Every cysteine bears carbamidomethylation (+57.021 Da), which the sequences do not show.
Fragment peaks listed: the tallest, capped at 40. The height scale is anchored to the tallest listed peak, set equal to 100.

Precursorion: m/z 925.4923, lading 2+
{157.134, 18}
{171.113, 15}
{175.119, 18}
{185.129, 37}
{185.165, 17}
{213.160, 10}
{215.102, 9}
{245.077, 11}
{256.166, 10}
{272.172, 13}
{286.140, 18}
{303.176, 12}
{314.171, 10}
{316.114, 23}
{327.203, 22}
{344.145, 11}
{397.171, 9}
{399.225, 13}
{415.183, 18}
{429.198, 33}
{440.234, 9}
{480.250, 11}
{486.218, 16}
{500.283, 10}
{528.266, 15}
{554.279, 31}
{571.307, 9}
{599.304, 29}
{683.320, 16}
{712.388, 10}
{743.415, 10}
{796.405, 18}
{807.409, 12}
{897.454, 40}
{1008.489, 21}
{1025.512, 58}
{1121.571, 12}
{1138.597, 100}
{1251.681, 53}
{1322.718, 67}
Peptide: LAEDVAILQTLENHQR
How sure: 99%
Error: +0.4 ppm | Bond coverage: 14 of 15 | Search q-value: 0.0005 | Precursor neutral mass: 1848.970 Da | Residues whose order the peaks leave open: L1-A2
Fragment annotation: y9 1138.597, y11 1322.718, y8 1025.512, y10 1251.681, y7 897.454, b2 185.129, b4 429.198, y4 554.279, b6 599.304, internal AED 316.114, y8-NH3 1008.489, internal AEDV 415.183, a2 157.134, y1 175.119, y6 796.405, internal DVA 286.140, y5 683.320, internal VA 171.113, b5 528.266, internal DVAI 399.225, y9-NH3 1121.571, y2 303.176, internal EDV 344.145, internal ED 245.077, b7 712.388, b3 314.171, y3 440.234, a6 571.307, internal DV 215.102

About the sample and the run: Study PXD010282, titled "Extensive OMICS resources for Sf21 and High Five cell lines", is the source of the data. Species in the dataset: Spodoptera frugiperda and Trichoplusia ni. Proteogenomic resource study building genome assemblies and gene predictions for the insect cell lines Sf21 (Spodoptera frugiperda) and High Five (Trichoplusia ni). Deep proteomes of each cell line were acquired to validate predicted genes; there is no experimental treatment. Experimental condition: strain: Sf21; material: cells; extract: tryptic peptides, high pH reversed-phase prefractionated; method: MaxQuant Andromeda peak list, HCD FTMS. Proteolytic enzyme: trypsin. Fragment peaks have been charge-reduced to 1+ wherever their charge could be determined.